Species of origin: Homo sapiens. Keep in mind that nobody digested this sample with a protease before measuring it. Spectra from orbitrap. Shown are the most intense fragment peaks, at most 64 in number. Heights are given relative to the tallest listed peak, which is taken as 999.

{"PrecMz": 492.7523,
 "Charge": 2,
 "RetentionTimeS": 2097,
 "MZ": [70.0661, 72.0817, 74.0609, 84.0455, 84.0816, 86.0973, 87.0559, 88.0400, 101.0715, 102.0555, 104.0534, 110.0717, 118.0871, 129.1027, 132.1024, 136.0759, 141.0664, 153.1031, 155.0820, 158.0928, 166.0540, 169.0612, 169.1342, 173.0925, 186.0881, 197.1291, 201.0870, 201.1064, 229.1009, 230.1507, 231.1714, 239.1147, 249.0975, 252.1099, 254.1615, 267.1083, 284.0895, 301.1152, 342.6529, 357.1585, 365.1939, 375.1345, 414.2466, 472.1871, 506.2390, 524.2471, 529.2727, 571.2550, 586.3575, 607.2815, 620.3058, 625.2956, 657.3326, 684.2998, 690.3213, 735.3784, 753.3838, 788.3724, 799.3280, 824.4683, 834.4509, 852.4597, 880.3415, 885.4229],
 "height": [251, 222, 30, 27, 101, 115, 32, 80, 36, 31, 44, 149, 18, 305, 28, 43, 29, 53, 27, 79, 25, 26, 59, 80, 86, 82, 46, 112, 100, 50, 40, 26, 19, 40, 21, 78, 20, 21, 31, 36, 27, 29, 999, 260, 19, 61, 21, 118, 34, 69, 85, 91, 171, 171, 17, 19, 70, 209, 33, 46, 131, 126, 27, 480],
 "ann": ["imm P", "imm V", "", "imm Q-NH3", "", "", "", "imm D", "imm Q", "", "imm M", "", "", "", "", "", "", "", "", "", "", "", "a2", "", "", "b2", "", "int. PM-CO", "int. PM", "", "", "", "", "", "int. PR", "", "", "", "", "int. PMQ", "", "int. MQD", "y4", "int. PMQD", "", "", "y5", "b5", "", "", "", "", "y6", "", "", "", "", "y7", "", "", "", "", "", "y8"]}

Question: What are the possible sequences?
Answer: VPMQDPRAA
Confidence: very strong